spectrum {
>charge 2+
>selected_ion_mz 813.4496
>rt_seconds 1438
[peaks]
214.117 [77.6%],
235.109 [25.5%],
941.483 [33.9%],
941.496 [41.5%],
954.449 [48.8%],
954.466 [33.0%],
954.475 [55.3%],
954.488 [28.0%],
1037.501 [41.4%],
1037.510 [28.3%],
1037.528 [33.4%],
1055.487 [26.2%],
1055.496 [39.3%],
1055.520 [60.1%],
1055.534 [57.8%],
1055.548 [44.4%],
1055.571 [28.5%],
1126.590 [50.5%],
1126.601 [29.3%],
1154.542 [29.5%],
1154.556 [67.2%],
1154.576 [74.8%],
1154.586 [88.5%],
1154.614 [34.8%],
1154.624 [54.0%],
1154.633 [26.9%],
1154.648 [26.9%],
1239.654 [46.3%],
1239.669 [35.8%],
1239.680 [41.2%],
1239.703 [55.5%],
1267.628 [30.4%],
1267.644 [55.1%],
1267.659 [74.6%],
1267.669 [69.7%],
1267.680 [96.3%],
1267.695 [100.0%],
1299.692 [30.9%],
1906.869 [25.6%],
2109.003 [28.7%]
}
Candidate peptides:
#1 VNIPDRSGDTVLIGAV [90%]
Chemical formula: C70H120N20O24; Share of listed intensity explained: 25%; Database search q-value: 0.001; From protein: Kinase D-interacting substrate of 220 kDa (KIDINS220, Q9ULH0); Protein positions: 262-277; Protein's organism: Homo sapiens; Order taken from the database: V1-N2, P4-D9, I13-V16
Identified fragments: 214.12: b2 | 954.47: b9 | 1037.50: b10-H2O | 1055.52: b10 | 1126.59: a11 | 1154.58: b11 | 1239.67: a12 | 1267.67: b12 | 1299.69: y13

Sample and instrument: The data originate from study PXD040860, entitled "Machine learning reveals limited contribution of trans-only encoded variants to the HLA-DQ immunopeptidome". Material from Homo sapiens was analysed. Experimental condition: run type: fraction series; strain: IHW09090; material: HLA-homozygous B lymphoblastoid cells; medium: RPMI with 15% fetal bovine serum and sodium pyruvate; extract: HLA-DQ-bound peptides (SPVL3 antibody affinity eluate); fraction: RP-HPLC fraction 22. Keep in mind that nobody digested this sample with a protease before measuring it. Measurements were performed with TripleTOF 5600 as the instrument.